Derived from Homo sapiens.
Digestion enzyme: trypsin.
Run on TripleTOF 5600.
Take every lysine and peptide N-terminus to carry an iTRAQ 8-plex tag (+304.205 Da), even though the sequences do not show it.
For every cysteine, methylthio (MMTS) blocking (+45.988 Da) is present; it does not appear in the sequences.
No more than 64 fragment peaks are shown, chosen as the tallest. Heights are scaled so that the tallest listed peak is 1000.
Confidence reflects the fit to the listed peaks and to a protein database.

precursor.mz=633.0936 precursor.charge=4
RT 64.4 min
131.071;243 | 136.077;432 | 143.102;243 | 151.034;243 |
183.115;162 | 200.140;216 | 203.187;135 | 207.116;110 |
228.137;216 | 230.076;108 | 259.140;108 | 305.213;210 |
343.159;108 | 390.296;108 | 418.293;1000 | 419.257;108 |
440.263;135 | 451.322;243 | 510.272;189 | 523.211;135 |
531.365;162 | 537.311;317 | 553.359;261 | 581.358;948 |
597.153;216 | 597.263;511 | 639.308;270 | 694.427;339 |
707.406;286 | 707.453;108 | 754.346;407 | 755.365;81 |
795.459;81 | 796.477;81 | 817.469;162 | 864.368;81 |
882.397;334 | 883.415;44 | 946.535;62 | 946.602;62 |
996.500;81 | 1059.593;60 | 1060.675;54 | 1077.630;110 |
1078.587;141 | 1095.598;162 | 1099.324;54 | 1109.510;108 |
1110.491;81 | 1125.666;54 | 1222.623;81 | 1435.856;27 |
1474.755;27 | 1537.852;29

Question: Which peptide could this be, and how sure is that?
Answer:
* IYLTADNLVLNLQDESFTR, confident, 99%

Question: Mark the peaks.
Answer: 418.29 [b1] | 581.36 [b2] | 136.08 [imm(Y)] | 754.35 [y6] | 882.40 [y7] | 639.31 [y5] | 553.36 [a2] | 305.21 [intact tag] | 510.27 [y4] | 1095.60 [b7] | 1078.59 [b7-NH3] | 390.30 [a1] | 230.08 [internal DN] | 259.14 [y2-NH3] | 343.16 [internal DNL] | 1109.51 [y9] | 1222.62 [y10] | 864.37 [y7-H2O]

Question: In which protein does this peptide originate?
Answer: Prohibitin-2 (PHB2, Q99623), residues 271 to 289.

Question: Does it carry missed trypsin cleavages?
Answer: There are none.